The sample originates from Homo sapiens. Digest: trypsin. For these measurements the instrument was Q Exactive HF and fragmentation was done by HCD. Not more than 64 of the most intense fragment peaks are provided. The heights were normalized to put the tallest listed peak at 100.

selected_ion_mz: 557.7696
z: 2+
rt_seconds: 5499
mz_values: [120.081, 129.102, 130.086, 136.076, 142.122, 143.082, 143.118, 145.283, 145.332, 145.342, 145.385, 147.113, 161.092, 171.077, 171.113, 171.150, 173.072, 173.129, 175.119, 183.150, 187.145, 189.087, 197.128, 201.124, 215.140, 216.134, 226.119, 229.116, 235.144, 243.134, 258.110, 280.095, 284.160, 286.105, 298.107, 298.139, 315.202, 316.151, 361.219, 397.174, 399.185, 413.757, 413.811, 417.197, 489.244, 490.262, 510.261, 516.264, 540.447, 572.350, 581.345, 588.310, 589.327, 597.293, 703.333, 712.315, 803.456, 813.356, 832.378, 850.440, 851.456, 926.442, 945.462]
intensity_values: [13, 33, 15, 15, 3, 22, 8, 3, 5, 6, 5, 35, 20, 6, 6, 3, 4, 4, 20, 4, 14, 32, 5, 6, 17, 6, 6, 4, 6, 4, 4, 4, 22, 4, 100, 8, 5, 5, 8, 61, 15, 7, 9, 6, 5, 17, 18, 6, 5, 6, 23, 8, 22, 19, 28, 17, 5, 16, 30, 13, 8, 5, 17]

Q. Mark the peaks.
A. 147.113: y1, 298.107: y2, 397.174: y3, 510.261: y4, 597.293: y5, 712.315: y6, 813.356: y7, 926.442: y8, 189.087: b2, 129.102: y1-18, 130.086: y1-17, 280.095: y2-18, 171.077: b2-18, 284.160: b3-18, 161.092: a2, 173.129: internal SL-28, 187.145: internal TL-28, 197.128: internal TL-18, 201.124: internal SL, 215.140: internal TL, 298.139: internal DSL-18, 316.151: internal DSL, 417.197: internal LTDS

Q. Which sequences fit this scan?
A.
  STLTDSLVC(triox)K (prob. 90%)

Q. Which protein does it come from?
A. Elongation factor 2 (EEF2, P13639), residues 33 to 42.

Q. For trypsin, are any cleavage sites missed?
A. No missed sites.